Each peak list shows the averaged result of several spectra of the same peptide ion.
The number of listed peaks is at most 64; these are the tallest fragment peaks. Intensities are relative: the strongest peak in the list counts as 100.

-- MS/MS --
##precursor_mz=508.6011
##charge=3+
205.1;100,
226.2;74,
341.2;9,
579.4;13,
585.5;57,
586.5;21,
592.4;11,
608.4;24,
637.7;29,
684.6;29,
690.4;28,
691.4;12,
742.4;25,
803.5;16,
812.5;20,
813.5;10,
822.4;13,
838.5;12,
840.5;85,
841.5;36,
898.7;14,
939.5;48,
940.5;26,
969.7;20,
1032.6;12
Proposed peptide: TMQGHADVVLLDPK, probability 0.90
Modifications: none | Monoisotopic mass: 1522.7814 Da | Explained intensity: 77% | Backbone bonds with an ion: 4 of 13 | Order taken from the database: T1-H5, D7-V8, L10-K14
Marked peaks: a2 205.1 | b8 840.5 | y2-H2O 226.2 | y5 585.5 | b9 939.5 | b8 isotope 841.5 | y6 684.6 | b9 isotope 940.5 | b6-H2O 608.4 | y5 isotope 586.5 | a8 812.5 | y9 969.7 | y8 898.7 | b8-H2O 822.4 | y3-H2O 341.2

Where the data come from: The sample is from Zea mays. Fragmented by HCD. Fragments were measured at unit resolution, so match them within 0.5 m/z.